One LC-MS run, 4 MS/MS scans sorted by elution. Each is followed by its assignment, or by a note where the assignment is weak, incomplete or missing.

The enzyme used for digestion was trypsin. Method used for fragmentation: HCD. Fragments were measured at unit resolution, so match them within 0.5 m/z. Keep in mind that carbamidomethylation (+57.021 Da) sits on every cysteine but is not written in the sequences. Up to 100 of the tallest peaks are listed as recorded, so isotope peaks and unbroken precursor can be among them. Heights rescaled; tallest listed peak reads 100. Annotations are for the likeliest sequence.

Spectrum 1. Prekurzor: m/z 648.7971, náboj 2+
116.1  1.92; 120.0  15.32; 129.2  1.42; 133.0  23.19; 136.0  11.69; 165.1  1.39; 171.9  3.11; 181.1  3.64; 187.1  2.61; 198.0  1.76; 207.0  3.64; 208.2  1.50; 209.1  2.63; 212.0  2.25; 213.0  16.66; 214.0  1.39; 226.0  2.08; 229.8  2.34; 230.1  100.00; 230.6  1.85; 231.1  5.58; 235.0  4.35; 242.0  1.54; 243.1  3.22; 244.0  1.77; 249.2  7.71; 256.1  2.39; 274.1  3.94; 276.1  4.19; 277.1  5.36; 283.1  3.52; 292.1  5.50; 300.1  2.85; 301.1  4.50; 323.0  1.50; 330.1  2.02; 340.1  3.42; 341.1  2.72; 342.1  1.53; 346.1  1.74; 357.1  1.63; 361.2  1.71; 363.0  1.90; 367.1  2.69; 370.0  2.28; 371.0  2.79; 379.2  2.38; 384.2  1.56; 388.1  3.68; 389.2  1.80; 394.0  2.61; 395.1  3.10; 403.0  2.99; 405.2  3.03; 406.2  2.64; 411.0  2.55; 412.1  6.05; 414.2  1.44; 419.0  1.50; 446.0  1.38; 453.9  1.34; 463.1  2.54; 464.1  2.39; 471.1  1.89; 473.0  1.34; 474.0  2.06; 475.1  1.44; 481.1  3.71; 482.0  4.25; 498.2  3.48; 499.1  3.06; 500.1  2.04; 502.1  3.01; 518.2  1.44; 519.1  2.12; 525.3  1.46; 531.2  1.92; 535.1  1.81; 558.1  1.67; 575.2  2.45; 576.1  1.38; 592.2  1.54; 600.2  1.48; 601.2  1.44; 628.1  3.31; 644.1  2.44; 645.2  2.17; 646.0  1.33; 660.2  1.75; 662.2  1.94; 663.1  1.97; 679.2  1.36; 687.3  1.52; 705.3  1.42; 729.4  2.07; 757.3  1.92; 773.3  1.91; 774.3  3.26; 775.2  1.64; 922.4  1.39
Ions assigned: 133.0 y1, 230.1 y2, 277.1 b2, 405.2 b3, 519.1 b4, 213.0 y2-17, 388.1 b3-17, 502.1 b4-17, 774.3 b7-18, 249.2 a2, 120.0 imm F, 136.0 imm Y, 775.2 b7-18 isotope
Rank 1: IYQNGESFQPN
Probability correct: 0.99
Runners-up: -
Theoretical neutral mass: 1295.5782 Da

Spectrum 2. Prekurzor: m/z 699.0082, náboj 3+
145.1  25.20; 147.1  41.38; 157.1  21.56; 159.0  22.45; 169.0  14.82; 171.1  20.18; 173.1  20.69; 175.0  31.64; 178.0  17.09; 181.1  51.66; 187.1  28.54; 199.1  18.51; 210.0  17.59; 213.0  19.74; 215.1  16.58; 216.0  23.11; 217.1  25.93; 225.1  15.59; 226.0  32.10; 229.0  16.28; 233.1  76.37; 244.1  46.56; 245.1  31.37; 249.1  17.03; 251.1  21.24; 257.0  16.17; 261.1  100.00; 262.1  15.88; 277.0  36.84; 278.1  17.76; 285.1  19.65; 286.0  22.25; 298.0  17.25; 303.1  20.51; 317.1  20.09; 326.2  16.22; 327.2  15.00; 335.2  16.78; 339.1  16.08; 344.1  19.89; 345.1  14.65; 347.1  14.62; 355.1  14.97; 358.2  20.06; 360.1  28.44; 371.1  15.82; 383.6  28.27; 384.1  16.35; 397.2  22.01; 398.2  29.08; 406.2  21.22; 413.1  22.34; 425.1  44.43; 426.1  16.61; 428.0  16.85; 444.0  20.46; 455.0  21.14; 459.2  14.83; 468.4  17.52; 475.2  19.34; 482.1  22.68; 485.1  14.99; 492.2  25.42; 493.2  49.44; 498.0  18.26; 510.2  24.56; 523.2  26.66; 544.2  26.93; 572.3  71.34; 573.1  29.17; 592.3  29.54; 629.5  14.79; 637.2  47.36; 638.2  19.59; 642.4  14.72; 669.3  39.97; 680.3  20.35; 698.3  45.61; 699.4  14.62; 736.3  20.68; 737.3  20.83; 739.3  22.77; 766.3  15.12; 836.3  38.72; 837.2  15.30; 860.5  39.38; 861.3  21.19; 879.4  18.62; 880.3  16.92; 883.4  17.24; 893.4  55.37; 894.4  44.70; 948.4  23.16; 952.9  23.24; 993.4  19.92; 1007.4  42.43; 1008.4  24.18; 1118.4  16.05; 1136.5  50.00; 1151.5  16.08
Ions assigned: 147.1 y1, 261.1 y2, 360.1 y3, 523.2 y4, 637.2 y5, 736.3 y6, 883.4 y7, 175.0 b2, 425.1 b4, 213.0 b4(2+), 572.3 b5, 669.3 b6, 335.2 b6(2+), 766.3 b7, 879.4 b8, 244.1 y2-17, 948.4 b9-18, 397.2 a4, 544.2 a5, 426.1 b4 isotope, 638.2 y5 isotope
Rank 1: SSLHFPPLSDEM[+15.9949]VNYVNK via the M+2 peak
Probability correct: 0.99
Runners-up: -
Theoretical neutral mass: 2091.9935 Da

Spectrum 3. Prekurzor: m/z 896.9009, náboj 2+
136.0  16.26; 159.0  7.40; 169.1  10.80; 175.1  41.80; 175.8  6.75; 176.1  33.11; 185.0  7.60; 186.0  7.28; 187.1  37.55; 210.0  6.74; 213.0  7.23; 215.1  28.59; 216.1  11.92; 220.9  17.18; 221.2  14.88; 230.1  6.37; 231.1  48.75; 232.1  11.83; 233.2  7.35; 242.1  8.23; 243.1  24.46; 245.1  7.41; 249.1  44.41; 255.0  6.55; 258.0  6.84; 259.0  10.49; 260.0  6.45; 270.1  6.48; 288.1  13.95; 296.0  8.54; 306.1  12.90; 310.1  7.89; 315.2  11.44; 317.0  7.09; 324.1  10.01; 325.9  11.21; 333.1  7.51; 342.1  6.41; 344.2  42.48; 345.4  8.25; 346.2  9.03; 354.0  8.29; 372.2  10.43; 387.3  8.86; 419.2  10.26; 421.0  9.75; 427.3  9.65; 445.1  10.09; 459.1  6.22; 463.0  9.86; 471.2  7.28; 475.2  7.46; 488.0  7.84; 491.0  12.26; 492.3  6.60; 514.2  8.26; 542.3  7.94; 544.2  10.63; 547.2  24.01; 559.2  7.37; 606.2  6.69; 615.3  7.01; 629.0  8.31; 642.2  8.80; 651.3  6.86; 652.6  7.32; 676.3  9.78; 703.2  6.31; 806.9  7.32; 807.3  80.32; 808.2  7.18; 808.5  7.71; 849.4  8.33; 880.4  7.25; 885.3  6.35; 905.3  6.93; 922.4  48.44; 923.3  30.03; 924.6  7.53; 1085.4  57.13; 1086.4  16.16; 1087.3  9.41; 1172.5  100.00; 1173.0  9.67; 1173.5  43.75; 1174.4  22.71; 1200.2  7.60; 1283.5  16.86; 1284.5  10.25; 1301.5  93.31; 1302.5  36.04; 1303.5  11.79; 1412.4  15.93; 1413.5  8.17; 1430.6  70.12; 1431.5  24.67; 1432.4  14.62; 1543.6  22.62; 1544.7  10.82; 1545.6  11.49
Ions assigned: 175.1 y1, 288.1 y2, 387.3 y3, 547.2 y4, 676.3 y5, 807.3 y6, 922.4 y7, 1085.4 y8, 1172.5 y9, 1301.5 y10, 651.3 y10(2+), 1430.6 y11, 1543.6 y12, 249.1 b2, 270.1 y2-18, 905.3 y7-17, 1283.5 y10-18, 231.1 b2-18, 344.2 b3-18, 220.9 a2, 136.0 imm Y, 808.2 y6 isotope, 923.3 y7 isotope, 1086.4 y8 isotope, 1302.5 y10 isotope, 1431.5 y11 isotope, 1544.7 y12 isotope
Rank 1: FTLEESYDMECVLR via the M+1 peak
Probability correct: 0.99
Runners-up: -
Theoretical neutral mass: 1790.7855 Da

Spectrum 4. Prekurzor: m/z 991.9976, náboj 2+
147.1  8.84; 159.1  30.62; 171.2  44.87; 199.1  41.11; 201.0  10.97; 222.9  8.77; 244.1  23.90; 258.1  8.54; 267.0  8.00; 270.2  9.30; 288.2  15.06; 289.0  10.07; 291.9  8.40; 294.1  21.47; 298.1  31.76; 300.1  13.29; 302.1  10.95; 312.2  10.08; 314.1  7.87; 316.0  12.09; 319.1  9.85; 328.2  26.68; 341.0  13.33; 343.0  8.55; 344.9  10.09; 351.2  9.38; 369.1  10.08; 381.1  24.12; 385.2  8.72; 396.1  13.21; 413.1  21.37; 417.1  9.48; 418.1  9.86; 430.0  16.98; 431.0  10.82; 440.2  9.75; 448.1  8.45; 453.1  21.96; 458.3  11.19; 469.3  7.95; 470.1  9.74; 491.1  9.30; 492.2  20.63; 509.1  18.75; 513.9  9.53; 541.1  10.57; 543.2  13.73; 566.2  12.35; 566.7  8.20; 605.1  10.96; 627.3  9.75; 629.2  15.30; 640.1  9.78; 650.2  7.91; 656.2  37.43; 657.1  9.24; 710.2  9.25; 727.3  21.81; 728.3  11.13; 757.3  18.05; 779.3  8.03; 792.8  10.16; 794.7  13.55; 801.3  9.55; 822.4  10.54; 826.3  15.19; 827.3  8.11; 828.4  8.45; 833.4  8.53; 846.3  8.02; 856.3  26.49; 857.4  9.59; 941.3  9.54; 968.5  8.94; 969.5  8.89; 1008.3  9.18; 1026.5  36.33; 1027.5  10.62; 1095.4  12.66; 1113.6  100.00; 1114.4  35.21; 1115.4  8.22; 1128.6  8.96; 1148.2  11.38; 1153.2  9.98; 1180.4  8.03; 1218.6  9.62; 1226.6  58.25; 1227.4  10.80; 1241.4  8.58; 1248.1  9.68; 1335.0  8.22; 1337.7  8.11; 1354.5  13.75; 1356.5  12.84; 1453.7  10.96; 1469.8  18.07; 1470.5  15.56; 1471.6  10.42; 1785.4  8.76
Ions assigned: 147.1 y1, 294.1 y2, 381.1 y3, 509.1 y4, 656.2 y5, 727.3 y6, 856.3 y7, 969.5 y8, 1026.5 y9, 513.9 y9(2+), 1113.6 y10, 1226.6 y11, 1354.5 y12, 1469.8 y13, 828.4 y14(2+), 199.1 b2, 328.2 b3, 629.2 b5, 757.3 b6, 492.2 y4-17, 1095.4 y10-18, 1337.7 y12-17, 171.2 a2, 300.1 a3, 159.1 imm W, 657.1 y5 isotope, 728.3 y6 isotope, 857.4 y7 isotope, 1027.5 y9 isotope, 1114.4 y10 isotope, 1227.4 y11 isotope
Rank 1: VVEWDQISGLEAFQSFK
Probability correct: 0.80
Runners-up: VVEWDIQSGLEAFQSFK (0.15)
The evidence is split between these peptides.